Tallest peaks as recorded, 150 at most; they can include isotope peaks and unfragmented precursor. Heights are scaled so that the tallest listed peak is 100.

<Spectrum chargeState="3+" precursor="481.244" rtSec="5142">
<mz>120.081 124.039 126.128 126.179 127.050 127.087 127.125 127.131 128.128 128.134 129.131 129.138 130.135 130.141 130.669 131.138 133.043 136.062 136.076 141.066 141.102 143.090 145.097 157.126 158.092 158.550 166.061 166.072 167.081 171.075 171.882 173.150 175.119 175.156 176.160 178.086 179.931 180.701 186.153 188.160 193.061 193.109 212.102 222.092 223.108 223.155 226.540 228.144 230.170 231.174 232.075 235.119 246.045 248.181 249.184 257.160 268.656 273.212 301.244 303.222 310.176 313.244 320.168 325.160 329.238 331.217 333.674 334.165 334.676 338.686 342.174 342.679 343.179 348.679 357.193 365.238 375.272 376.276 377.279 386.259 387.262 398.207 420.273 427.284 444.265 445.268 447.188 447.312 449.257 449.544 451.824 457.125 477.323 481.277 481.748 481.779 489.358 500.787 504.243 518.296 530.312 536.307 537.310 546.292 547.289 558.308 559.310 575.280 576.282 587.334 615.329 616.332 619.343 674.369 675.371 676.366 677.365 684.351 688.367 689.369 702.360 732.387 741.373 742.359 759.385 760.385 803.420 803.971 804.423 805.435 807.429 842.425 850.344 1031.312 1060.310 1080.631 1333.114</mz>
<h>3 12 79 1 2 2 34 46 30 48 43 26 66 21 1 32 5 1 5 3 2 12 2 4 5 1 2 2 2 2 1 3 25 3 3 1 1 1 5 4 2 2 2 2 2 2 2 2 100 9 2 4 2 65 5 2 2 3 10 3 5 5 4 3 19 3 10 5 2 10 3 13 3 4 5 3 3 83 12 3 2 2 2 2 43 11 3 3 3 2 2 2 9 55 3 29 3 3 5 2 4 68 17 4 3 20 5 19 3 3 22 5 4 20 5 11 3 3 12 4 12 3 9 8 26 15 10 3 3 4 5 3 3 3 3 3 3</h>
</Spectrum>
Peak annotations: 376.276 is y(1), 536.307 is y(2), 268.656 is y(2) 2+, 342.174 is y(3) 2+, 329.238 is b(1), 444.265 is b(2), 558.308 is b(3), 615.329 is b(4), 702.360 is b(5), 759.385 is b(6), 518.296 is y(2)-H2O, 619.343 is y(3)-CH4SO, 310.176 is y(3)-CH4SO 2+, 676.366 is y(4)-CH4SO, 684.351 is b(5)-H2O, 741.373 is b(6)-H2O, 742.359 is b(6)-NH3, 842.425 is b(7)-CH4SO, 301.244 is a(1), 530.312 is a(3), 587.334 is a(4), 674.369 is a(5), 133.043 is immonium C(cam), 230.170 is whole tag, 126.128 is tag reporter, 127.125 is tag reporter, 127.131 is tag reporter, 128.128 is tag reporter, 128.134 is tag reporter, 129.131 is tag reporter, 129.138 is tag reporter, 130.135 is tag reporter, 130.141 is tag reporter, 131.138 is tag reporter, 231.174 is whole tag isotope, 377.279 is y(1) isotope, 445.268 is b(2) isotope, 537.310 is y(2) isotope, 559.310 is b(3) isotope, 616.332 is b(4) isotope, 675.371 is a(5) isotope, 677.365 is y(4)-CH4SO isotope, 760.385 is b(6) isotope
Shortlist:
* [TMT6plex]-VDNGSGM[Oxidation]C[Carbamidomethyl]K[TMT6plex] [0.99]
Matched intensity: 66%; Cleavages seen: 8 of 8; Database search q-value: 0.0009; Termini: one end was not made by the enzyme

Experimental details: The sample is from Homo sapiens. Sample details: material: lung tissue; clinical group: never-smoker lung adenocarcinoma without EGFR or ALK alteration; extract: tryptic peptides, high-pH reversed-phase fraction, global proteome; fraction: 10. Protease for the digest: trypsin. The measurements used Q Exactive as the mass spectrometer and HCD for fragmentation.